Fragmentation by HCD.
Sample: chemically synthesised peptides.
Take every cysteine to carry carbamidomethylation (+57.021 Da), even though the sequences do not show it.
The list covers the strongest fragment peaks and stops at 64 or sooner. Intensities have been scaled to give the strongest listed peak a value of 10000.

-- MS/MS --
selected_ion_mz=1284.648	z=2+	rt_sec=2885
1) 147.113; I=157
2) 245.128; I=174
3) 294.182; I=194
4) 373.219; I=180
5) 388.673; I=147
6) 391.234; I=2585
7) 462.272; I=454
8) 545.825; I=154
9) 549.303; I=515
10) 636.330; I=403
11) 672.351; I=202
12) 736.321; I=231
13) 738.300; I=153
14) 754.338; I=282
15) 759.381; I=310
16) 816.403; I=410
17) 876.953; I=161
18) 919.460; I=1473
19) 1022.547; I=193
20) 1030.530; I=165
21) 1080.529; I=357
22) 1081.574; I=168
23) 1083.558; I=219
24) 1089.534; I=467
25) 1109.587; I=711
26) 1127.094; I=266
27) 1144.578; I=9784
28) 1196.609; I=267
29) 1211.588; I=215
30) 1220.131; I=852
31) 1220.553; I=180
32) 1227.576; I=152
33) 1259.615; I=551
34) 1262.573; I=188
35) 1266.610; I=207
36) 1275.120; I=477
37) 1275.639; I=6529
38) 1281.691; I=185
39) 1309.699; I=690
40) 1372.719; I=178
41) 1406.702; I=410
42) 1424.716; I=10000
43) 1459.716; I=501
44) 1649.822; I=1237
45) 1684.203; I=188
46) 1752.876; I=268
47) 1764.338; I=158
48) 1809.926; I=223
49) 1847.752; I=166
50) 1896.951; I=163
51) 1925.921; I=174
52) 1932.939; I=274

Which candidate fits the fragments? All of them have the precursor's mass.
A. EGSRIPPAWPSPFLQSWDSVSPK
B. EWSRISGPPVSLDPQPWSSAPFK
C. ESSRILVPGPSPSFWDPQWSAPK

Candidate B. Counting the matched b and y ions gives 4 for A, 28 for B and 3 for C.

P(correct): 0.99
Fragment annotation: 147.113 y1, 245.128 internal PF, 294.182 y2, 391.234 y3, 462.272 y4, 549.303 y5, 636.330 y6, 672.351 b5, 759.381 b6, 816.403 b7, 876.953 y16++, 919.460 y8, 1080.529 b20-H2O++, 1081.574 a10, 1083.558 y20++, 1089.534 b20++, 1109.587 b10, 1127.094 y21++, 1144.578 y10, 1196.609 b11, 1211.588 b22++, 1220.131 y22++, 1259.615 y11, 1275.639 prec-H2O++, 1281.691 a12, 1309.699 b12, 1406.702 b13-H2O, 1424.716 b13, 1459.716 y13, 1649.822 b15, 1752.876 y16, 1809.926 y17, 1896.951 y18, 1932.939 b17